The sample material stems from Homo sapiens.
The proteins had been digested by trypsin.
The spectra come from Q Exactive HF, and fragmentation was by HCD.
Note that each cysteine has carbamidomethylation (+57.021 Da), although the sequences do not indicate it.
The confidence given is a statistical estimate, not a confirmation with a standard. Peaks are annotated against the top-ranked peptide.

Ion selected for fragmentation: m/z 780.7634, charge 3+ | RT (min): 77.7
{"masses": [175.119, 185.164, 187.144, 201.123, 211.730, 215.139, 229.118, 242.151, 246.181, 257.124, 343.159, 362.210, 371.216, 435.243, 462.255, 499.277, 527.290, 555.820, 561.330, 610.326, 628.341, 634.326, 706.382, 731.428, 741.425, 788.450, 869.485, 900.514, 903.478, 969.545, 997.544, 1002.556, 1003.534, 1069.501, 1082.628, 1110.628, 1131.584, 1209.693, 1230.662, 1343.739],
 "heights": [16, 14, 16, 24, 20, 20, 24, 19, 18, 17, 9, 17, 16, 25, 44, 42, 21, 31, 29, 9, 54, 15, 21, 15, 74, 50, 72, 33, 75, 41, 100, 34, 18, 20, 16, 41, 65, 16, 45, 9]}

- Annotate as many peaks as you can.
  - 997.544: b8
- 903.478: y9
- 741.425: b6
- 869.485: b7
- 1131.584: y11
- 628.341: b5
- 788.450: y8
- 1230.662: y12
- 462.255: y4
- 499.277: b8++
- 1110.628: b9
- 969.545: a8
- 1002.556: y10
- 555.820: b9++
- 561.330: y5
- 435.243: b7++
- 229.118: VE internal
- 201.123: VE-CO internal
- 527.290: b4
- 215.139: TL internal
- 242.151: QI internal
- 246.181: y2
- 362.210: b6-H2O++
- 257.124: QQ internal
- 1209.693: b10
- 1082.628: a9
- 187.144: TL-CO internal
- 371.216: b6++
- 731.428: y7
- 343.159: DGGI internal
- 610.326: b5-H2O
- 1343.739: y13

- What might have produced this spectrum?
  {"RQIETLQQLVEVDGGIVSEVK": "99%"}